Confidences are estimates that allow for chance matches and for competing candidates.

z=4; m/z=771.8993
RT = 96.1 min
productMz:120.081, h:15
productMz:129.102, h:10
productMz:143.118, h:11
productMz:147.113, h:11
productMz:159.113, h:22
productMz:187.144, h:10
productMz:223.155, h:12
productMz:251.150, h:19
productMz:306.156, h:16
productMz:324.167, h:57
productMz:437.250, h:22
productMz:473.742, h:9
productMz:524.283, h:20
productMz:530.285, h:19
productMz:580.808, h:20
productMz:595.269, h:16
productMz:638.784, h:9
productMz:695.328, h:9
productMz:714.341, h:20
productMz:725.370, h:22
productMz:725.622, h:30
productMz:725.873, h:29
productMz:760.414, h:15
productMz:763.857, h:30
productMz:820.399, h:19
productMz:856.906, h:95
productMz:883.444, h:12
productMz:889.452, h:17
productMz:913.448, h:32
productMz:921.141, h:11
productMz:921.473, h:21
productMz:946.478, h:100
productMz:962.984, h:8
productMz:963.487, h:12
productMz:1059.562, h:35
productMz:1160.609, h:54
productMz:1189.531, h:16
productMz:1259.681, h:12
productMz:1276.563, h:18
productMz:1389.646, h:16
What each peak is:
147.113 → y1
760.414 → y6
889.452 → y7
946.478 → y8
473.742 → y8++
1059.562 → y9
530.285 → y9++
1160.609 → y10
580.808 → y10++
1259.681 → y11
883.444 → y23+++
921.141 → y24+++
725.370 → y25++++
324.167 → b3
437.250 → b4
524.283 → b5
714.341 → b12++
856.906 → b15++
913.448 → b16++
962.984 → b17++
129.102 → y1-H2O
306.156 → b3-H2O
159.113 → a2
223.155 → HL-CO internal
251.150 → HL internal
120.081 → F immonium
725.622 → y25++++ 13C
725.873 → y25++++ 13C2
921.473 → y24+++ 13C
963.487 → b17++ 13C
Candidate peptides:
* SVHLSPC(+57.02)FRDVELGDIVTIGEC(+57.02)RPLSK (90%)
Elemental formula: C133H218N38O42S2
Explained intensity: 83%
Backbone bonds with an ion: 13 of 26
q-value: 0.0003
From protein: Small ribosomal subunit protein uS17 (LOC113499276, A0A7E5W4F0)
Protein positions: 108-134
Residues the ladder does not order: S1-V2, P6-E12, L13-D15, C22-S26

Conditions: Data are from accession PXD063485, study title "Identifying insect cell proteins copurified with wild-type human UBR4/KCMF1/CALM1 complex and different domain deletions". The sample derives from Trichoplusia ni. The protein sample was treated with trypsin for digestion. For these measurements the instrument was Orbitrap Exploris 480 and fragmentation was done by HCD.